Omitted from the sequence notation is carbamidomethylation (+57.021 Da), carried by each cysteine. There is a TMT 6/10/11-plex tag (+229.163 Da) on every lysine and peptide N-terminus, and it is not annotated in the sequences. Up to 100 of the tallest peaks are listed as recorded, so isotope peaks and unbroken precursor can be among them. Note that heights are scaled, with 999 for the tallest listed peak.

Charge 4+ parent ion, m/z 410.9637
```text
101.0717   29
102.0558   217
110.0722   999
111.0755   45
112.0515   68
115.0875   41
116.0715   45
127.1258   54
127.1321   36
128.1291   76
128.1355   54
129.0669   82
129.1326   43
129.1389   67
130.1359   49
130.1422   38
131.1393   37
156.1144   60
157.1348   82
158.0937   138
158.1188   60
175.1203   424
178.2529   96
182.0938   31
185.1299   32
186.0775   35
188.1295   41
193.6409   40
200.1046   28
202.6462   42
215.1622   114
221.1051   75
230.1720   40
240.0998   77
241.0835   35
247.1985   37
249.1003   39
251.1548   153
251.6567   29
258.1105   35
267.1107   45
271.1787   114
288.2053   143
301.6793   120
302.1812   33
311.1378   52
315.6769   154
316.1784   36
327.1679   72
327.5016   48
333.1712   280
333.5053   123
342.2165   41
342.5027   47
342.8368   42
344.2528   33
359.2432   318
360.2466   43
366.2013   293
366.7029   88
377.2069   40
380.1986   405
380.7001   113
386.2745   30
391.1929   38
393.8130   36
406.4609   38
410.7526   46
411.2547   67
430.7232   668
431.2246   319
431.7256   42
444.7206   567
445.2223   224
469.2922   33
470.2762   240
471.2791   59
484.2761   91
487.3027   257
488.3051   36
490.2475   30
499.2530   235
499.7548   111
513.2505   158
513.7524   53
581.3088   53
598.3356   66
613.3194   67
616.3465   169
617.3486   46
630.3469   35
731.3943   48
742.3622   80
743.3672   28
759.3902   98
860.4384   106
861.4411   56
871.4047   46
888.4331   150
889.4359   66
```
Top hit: RDEEEHEQALR
Probability: 0.99
Alternative assignments: nothing close
Calculated mass: 1639.8117 Da; Mass error: +8.5 ppm; Intensity explained: 67%; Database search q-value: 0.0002; Source protein: Rubrerythrin diiron-binding domain-containing protein (Dhaf_1750, B8FPY2); Measured neutral mass: 1639.826 Da; Residues whose order the peaks leave open: none
Peak assignments: 101.0717 (Imm-Q); 102.0558 (Imm-E); 110.0722 (Imm-H); 111.0755 (Imm-H 13C); 127.1258 (tag reporter); 127.1321 (tag reporter); 128.1291 (tag reporter); 128.1355 (tag reporter); 129.1326 (tag reporter); 129.1389 (tag reporter); 130.1359 (tag reporter); 130.1422 (tag reporter); 131.1393 (tag reporter); 157.1348 (internal AL-CO); 158.0937 (y1-NH3); 175.1203 (y1); 185.1299 (internal AL); 193.6409 (b1²⁺); 200.1046 (internal QA); 230.1720 (whole tag); 240.0998 (internal EQ-H2O); 249.1003 (internal EH-H2O); 251.1548 (b2²⁺); 251.6567 (b2²⁺ 13C); 258.1105 (internal EQ); 267.1107 (internal EH); 271.1787 (y2-NH3); 288.2053 (y2); 315.6769 (b3²⁺); 316.1784 (b3²⁺ 13C); 342.2165 (y3-NH3); 342.5027 (b6³⁺); 342.8368 (b6³⁺ 13C); 359.2432 (y3); 360.2466 (y3 13C); 377.2069 (y6²⁺); 380.1986 (b4²⁺); 380.7001 (b4²⁺ 13C); 386.2745 (b1); 406.4609 (prec-H2O⁴⁺); 444.7206 (b5²⁺); 445.2223 (b5²⁺ 13C); 469.2922 (y4-H2O); 470.2762 (y4-NH3); 471.2791 (y4-NH3 13C); 484.2761 (b2-NH3); 487.3027 (y4); 488.3051 (y4 13C); 513.2505 (b6²⁺); 513.7524 (b6²⁺ 13C); 598.3356 (y5-H2O); 613.3194 (b3-NH3); 616.3465 (y5); 617.3486 (y5 13C); 630.3469 (b3); 731.3943 (a4); 742.3622 (b4-NH3); 743.3672 (b4-NH3 13C); 759.3902 (b4); 860.4384 (a5); 861.4411 (a5 13C); 871.4047 (b5-NH3); 888.4331 (b5); 889.4359 (b5 13C)

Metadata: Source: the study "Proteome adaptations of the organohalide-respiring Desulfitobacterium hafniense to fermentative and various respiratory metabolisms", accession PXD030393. Sample source (organism): Desulfitobacterium hafniense DCB-2. Recorded for this sample: strain: DCB-2; material: cells; extract: OFF-Gel peptide fraction; fraction: 02. Digest: trypsin. MS instrument: Orbitrap Fusion Lumos | fragmentation: HCD.